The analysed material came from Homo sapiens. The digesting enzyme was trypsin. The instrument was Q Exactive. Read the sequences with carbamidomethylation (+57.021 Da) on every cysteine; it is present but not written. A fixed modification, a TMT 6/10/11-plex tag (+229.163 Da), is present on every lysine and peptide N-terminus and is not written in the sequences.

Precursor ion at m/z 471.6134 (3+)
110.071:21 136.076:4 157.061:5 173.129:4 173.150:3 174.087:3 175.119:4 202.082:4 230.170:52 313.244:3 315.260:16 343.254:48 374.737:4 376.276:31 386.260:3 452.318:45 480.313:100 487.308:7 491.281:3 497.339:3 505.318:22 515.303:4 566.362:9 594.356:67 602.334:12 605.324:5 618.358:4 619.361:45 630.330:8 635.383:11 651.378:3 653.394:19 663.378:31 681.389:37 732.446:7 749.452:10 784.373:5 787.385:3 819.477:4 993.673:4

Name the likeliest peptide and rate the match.
LHNSLNEK (99%)

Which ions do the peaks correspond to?
b2 (480.313) | b3 (594.356) | tag ion (230.170) | b1 (343.254) | y3 (619.361) | a2 (452.318) | b4 (681.389) | y1 (376.276) | b4-H2O (663.378) | y2 (505.318) | immonium H (110.071) | a4 (653.394) | a1 (315.260) | y3-NH3 (602.334) | a3 (566.362) | y2-H2O (487.308) | y4 (732.446) | int(NS) (202.082) | y5 (819.477) | int(NS-CO) (174.087)